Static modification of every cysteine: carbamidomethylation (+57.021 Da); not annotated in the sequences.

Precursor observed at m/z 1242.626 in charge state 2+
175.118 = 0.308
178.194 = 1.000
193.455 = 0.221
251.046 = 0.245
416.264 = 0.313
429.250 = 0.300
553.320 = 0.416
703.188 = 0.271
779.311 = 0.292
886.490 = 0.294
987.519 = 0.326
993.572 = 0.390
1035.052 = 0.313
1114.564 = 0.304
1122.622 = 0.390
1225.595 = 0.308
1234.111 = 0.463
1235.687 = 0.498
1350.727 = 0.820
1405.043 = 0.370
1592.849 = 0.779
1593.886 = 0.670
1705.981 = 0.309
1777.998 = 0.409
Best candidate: TAEDYQALNKDIEAQLQHAGLR
Estimated confidence: strong
Mods: none | Formula: C106H170N32O37 | Intensity explained: 47% | Backbone bonds with an ion: 9 of 21 | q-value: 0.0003
Annotated peaks:
y_12+: 1350.727
y_14+: 1592.849
y_11+: 1235.687
parent-NH3++: 1234.111
y_5+: 553.320
y_9+: 993.572
y_10+: 1122.622
y_4+: 416.264
y_1+: 175.118
b_7+: 779.311

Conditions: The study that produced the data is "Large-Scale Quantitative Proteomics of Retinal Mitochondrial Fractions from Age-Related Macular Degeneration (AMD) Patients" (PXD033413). Organism: Homo sapiens. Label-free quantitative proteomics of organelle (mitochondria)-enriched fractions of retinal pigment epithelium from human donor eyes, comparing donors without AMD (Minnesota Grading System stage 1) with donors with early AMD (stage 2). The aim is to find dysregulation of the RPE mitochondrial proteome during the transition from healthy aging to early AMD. The sample: material: retinal pigment epithelium, organelle-enriched fraction; clinical group: no AMD (Minnesota Grading System stage 1). enzyme=trypsin. Spectra from Orbitrap Fusion Lumos.